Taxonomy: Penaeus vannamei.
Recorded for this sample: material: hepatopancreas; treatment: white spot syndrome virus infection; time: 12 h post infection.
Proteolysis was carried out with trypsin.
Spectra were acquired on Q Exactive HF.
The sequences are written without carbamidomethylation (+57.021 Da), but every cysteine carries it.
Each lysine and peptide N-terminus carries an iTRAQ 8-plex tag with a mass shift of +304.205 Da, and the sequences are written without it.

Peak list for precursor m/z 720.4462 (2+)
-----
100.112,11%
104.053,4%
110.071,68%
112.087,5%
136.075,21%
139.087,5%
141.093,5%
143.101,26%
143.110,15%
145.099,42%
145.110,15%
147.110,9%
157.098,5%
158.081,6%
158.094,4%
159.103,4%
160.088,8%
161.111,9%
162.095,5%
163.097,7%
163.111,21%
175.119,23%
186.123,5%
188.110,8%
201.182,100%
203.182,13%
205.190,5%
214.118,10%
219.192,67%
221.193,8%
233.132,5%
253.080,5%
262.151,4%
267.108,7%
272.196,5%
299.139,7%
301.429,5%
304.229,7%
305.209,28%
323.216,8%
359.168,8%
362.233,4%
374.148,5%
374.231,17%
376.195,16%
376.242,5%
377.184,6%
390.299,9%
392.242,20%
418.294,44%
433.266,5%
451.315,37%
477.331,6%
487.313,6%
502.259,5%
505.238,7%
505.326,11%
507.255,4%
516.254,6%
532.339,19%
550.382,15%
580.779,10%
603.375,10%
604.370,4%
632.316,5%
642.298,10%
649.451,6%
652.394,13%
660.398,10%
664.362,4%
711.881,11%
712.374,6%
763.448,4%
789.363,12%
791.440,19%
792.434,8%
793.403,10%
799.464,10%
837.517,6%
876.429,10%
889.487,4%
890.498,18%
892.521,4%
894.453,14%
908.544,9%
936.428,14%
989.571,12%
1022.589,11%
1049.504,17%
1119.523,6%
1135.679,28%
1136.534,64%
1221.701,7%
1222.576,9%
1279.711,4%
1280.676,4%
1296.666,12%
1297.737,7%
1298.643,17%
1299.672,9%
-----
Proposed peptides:
- INAGMVVK (confident)
Calculated monoisotopic mass: 1438.8791 Da; Explained intensity: 20%; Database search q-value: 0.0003; Taxon: Penaeus vannamei; Neutral mass: 1438.878 Da
Peak labels: b1 = 418.294; y1 = 451.315; cleaved tag = 305.209; b5 = 791.440; b2 = 532.339; b6 = 890.498; y2 = 550.382; b7 = 989.571; y7 = 1022.589; b3 = 603.375; b4 = 660.398; y6 = 908.544; a1 = 390.299; y3 = 649.451; y5 = 837.517; imm(M) = 104.053
Probable co-eluting peptide: SLFFHENSR (2+), giving y1 = 175.119; y2 = 262.151; y3 = 376.195; b2 = 505.326; b3 = 652.394; y6 = 789.363; b4 = 799.464; y7 = 936.428; y8 = 1049.504